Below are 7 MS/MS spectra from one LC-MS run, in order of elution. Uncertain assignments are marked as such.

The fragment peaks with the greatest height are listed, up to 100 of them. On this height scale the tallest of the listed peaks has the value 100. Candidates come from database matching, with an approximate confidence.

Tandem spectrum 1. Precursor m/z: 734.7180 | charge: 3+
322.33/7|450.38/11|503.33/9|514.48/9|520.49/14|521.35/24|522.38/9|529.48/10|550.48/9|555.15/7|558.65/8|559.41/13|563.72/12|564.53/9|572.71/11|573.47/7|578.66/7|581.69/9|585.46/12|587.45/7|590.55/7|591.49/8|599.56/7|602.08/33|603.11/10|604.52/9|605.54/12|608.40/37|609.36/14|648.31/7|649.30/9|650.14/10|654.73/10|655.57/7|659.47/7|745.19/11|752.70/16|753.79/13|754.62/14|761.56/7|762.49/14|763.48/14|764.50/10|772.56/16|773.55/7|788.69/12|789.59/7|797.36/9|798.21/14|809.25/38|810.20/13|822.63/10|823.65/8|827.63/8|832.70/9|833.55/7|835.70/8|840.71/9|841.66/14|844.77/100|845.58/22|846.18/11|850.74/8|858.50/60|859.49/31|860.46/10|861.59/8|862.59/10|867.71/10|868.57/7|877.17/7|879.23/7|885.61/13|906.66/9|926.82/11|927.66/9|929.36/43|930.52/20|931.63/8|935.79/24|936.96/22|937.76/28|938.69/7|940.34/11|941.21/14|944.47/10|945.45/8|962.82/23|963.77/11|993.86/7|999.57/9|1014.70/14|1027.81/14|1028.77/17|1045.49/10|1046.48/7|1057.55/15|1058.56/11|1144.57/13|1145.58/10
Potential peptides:
1. GSALK(+58.01)ALEGDTSEIGRPAIMK (75%)
2. other (25%)
Interpreted peaks: 559.41 y5, 602.08 y11 2+, 752.70 y14 2+, 772.56 y7, 773.55 y7 iso1, 809.25 y15 2+, 822.63 b16 2+, 844.77 y16 2+, 885.61 y8 or b9, 906.66 b18 2+, 937.76 y17 2+, 1014.70 y9, 1028.77 b20 2+

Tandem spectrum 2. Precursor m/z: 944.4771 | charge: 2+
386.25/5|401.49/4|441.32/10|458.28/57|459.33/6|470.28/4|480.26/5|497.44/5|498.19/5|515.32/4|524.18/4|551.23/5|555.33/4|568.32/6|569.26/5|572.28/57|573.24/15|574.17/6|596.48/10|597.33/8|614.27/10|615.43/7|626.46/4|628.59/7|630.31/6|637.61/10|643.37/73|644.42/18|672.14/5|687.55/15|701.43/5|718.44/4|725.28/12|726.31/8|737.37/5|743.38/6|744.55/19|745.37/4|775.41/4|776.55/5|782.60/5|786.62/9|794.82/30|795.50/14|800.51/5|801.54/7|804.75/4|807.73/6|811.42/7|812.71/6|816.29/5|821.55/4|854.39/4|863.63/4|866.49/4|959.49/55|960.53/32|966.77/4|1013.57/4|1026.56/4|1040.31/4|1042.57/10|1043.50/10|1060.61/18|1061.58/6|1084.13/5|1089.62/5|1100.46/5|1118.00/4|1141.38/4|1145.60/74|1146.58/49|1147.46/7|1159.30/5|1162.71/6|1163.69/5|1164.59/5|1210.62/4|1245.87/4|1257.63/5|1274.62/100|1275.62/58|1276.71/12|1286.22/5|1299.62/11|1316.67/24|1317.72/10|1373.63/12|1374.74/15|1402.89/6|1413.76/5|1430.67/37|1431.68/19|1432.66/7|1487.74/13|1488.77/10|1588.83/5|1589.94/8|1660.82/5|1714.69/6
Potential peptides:
1. DIATNVEWMK(+57.02)ANPSVR (75%)
2. other (25%)
Interpreted peaks: 441.32 y4-NH3, 458.28 y4, 459.33 y4 iso1, 480.26 y8 2+, 498.19 b5-NH3, 515.32 b5, 555.33 y5-NH3, 572.28 y5, 573.24 y5 iso1, 614.27 b6, 643.37 y6, 644.42 y6 iso1, 687.55 y11 2+, 725.28 b7-H2O, 743.38 b7, 744.55 y12 2+, 794.82 y13 2+, 811.42 y7-NH3, 959.49 y8, 960.53 y8 iso1, 1042.57 b9-H2O, 1060.61 b9, 1061.58 b9 iso1, 1145.60 y9, 1146.58 y9 iso1, 1257.63 y10-NH3, 1274.62 y10, 1275.62 y10 iso1, 1299.62 b11-NH3, 1316.67 b11, 1317.72 b11 iso1, 1373.63 y11, 1430.67 b12, 1431.68 b12 iso1, 1487.74 y12, 1488.77 y12 iso1, 1588.83 y13

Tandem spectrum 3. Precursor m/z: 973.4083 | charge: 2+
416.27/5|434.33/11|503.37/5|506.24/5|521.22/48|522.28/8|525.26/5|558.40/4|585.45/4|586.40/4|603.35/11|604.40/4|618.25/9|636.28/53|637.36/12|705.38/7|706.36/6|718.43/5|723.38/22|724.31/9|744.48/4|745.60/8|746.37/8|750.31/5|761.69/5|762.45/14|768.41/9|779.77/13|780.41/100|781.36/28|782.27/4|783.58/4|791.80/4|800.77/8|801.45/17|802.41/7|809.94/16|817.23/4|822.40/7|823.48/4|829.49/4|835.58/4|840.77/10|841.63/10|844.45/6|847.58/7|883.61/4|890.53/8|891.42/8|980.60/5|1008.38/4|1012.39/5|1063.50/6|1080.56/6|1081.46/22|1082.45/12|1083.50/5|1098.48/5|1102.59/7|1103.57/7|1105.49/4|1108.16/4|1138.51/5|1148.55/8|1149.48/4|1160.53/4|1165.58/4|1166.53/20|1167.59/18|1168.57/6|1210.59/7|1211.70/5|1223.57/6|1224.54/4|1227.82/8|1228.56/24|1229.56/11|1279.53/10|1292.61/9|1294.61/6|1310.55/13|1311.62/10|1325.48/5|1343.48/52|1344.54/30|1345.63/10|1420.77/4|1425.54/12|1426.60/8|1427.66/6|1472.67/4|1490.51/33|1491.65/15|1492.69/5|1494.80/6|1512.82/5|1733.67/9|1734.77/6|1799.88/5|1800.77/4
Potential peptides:
1. LVDQFDM(+15.99)DWGSN(+0.98)SGTEK (98%)
Mods: oxidation on M7 and deamidation on N12
Matched intensity: 66%
Bonds covered: 11 of 16
Organism: Bdellovibrio bacteriovorus
Interpreted peaks: 416.27 y4-H2O, 434.33 y4, 521.22 y5, 522.28 y5 iso1, 585.45 b5-H2O, 603.35 b5, 604.40 b5 iso1, 618.25 y6-H2O, 636.28 y6, 637.36 y6 iso1, 705.38 y7-H2O, 718.43 b6, 723.38 y7, 724.31 y7 iso1, 780.41 y8, 781.36 y8 iso1, 809.94 y14 2+, 1063.50 y10-H2O, 1081.46 y10, 1082.45 y10 iso1, 1138.51 a9, 1148.55 b9-H2O, 1166.53 b9, 1167.59 b9 iso1, 1223.57 b10, 1224.54 b10 iso1, 1228.56 y11, 1229.56 y11 iso1, 1292.61 b11-H2O, 1310.55 b11, 1311.62 b11 iso1, 1325.48 y12-H2O, 1343.48 y12, 1344.54 y12 iso1, 1425.54 b12, 1426.60 b12 iso1, 1472.67 y13-H2O, 1490.51 y13, 1491.65 y13 iso1, 1733.67 y15, 1734.77 y15 iso1

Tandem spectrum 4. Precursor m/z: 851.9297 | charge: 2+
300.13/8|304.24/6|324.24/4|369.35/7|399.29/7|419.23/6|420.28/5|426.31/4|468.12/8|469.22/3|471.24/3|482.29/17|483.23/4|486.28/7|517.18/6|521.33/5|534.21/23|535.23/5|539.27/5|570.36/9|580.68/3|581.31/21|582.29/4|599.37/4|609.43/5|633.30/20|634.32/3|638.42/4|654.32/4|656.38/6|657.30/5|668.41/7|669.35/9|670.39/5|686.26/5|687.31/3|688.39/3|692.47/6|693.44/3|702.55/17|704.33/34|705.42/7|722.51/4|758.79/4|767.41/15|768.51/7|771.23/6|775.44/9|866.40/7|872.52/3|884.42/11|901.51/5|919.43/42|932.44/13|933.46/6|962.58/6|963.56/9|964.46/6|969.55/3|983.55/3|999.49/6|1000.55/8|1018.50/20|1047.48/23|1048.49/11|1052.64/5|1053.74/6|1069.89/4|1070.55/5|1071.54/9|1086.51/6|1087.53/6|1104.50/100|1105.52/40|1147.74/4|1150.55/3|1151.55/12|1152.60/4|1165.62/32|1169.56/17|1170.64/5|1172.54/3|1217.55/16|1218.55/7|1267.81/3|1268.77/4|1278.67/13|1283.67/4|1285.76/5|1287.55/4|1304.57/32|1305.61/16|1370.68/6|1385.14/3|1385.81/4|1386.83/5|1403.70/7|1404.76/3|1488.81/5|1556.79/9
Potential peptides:
1. DAIVSIGDIDAVNSGEK (99%)
Mods: none
Matched intensity: 58%
Bonds covered: 13 of 16
Organism: Bdellovibrio bacteriovorus
Interpreted peaks: 300.13 b3, 399.29 b4, 468.12 b5-H2O, 486.28 b5, 517.18 y5-NH3, 534.21 y5, 535.23 y5 iso1, 581.31 b6-H2O, 599.37 b6, 633.30 y6, 634.32 y6 iso1, 638.42 b7-H2O, 656.38 b7, 702.55 y14 2+, 704.33 y7, 705.42 y7 iso1, 866.40 b9-H2O, 884.42 b9, 932.44 y9, 933.46 y9 iso1, 999.49 b10, 1047.48 y10, 1048.49 y10 iso1, 1070.55 b11, 1086.51 y11-H2O, 1087.53 y11-NH3, 1104.50 y11, 1105.52 y11 iso1, 1151.55 b12-H2O, 1152.60 b12-H2O iso1, 1169.56 b12, 1170.64 b12 iso1, 1217.55 y12, 1218.55 y12 iso1, 1283.67 b13, 1287.55 y13-NH3, 1304.57 y13, 1305.61 y13 iso1, 1370.68 b14, 1403.70 y14, 1404.76 y14 iso1, 1556.79 b16

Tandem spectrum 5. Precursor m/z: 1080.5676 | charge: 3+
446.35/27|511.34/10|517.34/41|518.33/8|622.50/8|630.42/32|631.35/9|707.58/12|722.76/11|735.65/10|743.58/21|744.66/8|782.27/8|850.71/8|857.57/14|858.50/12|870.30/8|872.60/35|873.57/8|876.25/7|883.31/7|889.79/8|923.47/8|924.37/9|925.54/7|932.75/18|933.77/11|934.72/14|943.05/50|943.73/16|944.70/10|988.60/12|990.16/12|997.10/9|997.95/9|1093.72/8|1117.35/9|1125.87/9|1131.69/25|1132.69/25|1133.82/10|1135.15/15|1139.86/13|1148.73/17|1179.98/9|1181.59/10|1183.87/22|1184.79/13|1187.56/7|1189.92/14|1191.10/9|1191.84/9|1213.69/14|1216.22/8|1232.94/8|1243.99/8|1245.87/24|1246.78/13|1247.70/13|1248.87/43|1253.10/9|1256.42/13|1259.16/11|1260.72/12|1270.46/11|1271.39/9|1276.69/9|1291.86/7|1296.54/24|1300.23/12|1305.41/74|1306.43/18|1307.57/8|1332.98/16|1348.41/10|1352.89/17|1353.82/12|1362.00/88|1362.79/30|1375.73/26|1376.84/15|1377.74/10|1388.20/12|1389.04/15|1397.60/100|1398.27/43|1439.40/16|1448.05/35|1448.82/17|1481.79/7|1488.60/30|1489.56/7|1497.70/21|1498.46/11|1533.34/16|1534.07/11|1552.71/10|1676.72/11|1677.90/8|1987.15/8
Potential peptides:
1. KGPEVPVVQVVLSETGDEDETSAEILATVAR isolated at M+1 (98%)
Mods: none
Matched intensity: 50%
Bonds covered: 17 of 30
Organism: Bdellovibrio bacteriovorus
Interpreted peaks: 446.35 y4, 511.34 b5, 517.34 y5, 518.33 y5 iso1, 630.42 y6, 631.35 y6 iso1, 707.58 b7, 743.58 y7, 744.66 y7 iso1, 782.27 b15 2+, 872.60 y8, 873.57 y8 iso1, 889.79 y17 2+, 923.47 b18-H2O 2+, 932.75 b18 2+, 934.72 b9, 943.73 y9, 944.70 y9 iso1, 990.16 b19 2+, 1131.69 y11, 1148.73 b22 2+, 1245.87 b12, 1246.78 b12 iso1, 1248.87 b24 2+, 1260.72 y12, 1305.41 b25 2+, 1332.98 b13, 1352.89 b26-H2O 2+, 1362.00 b26 2+, 1375.73 y13, 1376.84 y13 iso1, 1388.20 b27-H2O 2+, 1397.60 b27 2+, 1448.05 b28 2+, 1676.72 y16, 1677.90 y16 iso1

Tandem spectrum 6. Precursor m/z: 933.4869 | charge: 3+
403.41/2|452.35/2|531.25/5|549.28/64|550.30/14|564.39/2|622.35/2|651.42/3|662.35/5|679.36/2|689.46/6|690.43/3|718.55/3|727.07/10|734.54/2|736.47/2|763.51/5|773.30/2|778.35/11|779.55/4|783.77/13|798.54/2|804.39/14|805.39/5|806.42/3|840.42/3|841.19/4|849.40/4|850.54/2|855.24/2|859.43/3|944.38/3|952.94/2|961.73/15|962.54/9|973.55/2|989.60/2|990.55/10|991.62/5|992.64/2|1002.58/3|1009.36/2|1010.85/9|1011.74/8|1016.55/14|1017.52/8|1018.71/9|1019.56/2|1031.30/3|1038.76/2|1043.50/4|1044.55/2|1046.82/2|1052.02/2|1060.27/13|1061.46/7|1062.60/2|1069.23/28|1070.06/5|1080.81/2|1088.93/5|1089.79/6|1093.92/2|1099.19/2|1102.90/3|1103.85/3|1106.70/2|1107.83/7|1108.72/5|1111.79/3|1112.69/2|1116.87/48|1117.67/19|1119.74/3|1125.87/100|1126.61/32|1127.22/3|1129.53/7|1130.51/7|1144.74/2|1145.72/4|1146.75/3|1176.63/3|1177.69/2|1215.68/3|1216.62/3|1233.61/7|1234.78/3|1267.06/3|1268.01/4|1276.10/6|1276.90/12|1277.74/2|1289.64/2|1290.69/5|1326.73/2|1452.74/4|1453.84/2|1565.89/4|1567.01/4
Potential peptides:
1. VDFFIRPN(+0.98)GELYINEINTIPGFTK (80%)
2. other (20%)
Interpreted peaks: 452.35 y4, 531.25 y5-H2O, 549.28 y5, 550.30 y5 iso1, 622.35 b5, 662.35 y6, 727.07 b12 2+, 763.51 y7, 778.35 b6, 779.55 b6 iso1, 783.77 b13 2+, 840.42 b14 2+, 859.43 y8-H2O, 961.73 b16 2+, 990.55 y9, 991.62 y9 iso1, 1010.85 y18 2+, 1018.71 b17 2+, 1060.27 b18-H2O 2+, 1069.23 b18 2+, 1116.87 b19-H2O 2+, 1119.74 y10, 1125.87 b19 2+, 1145.72 y20 2+, 1176.63 b10, 1177.69 b10 iso1, 1215.68 y11-H2O, 1233.61 y11, 1234.78 y11 iso1, 1276.10 b22 2+, 1289.64 b11, 1452.74 b12, 1453.84 b12 iso1, 1565.89 b13, 1567.01 b13 iso1

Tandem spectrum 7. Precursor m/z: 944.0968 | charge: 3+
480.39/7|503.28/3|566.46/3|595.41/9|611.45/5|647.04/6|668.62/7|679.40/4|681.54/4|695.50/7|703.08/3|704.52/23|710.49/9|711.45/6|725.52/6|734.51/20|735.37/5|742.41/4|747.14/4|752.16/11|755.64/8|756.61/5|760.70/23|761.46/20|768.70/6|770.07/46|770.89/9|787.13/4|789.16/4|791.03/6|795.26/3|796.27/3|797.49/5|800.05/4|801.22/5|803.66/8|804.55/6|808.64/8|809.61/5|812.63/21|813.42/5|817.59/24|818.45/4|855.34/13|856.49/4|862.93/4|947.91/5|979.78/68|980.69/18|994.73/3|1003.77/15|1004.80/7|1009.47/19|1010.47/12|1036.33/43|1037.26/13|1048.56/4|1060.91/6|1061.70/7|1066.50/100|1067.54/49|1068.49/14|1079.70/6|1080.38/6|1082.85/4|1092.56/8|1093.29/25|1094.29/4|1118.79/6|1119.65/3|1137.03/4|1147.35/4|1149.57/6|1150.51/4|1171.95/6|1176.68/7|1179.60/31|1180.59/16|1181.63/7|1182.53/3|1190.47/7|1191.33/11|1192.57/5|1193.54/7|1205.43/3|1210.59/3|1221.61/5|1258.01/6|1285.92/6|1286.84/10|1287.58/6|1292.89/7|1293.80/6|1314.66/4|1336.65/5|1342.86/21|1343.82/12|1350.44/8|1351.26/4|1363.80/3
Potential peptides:
1. MN(+0.98)GFSEEEERAADALIGAIDDDGYIK (85%)
2. other (15%)
Mods: deamidation on N2
Matched intensity: 42%
Bonds covered: 12 of 25
Interpreted peaks: 480.39 y4, 595.41 y5, 710.49 y6, 734.51 b13 2+, 770.07 b14 2+, 817.59 b15-H2O 2+, 1003.77 b19 2+, 1009.47 y9, 1010.47 y9 iso1, 1036.33 b9-H2O, 1037.26 b9-H2O iso1, 1066.50 y10, 1067.54 y10 iso1, 1179.60 y11, 1180.59 y11 iso1, 1210.59 b10, 1342.86 b25 2+, 1350.44 y25 2+, 1363.80 y13

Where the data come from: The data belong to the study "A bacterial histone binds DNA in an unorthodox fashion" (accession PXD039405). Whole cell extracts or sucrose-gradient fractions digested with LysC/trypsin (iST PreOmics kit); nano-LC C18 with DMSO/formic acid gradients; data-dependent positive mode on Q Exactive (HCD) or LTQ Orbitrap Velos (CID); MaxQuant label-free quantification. The sample: organism: Bdellovibrio bacteriovorus; material: cells; extract: sucrose gradient top fraction (soluble cytosolic proteins); method: LTQ Orbitrap Velos, CID, 120 min stepped gradient. Digest: trypsin. The fragments were produced by CID. Fragment tolerance: 0.5 m/z.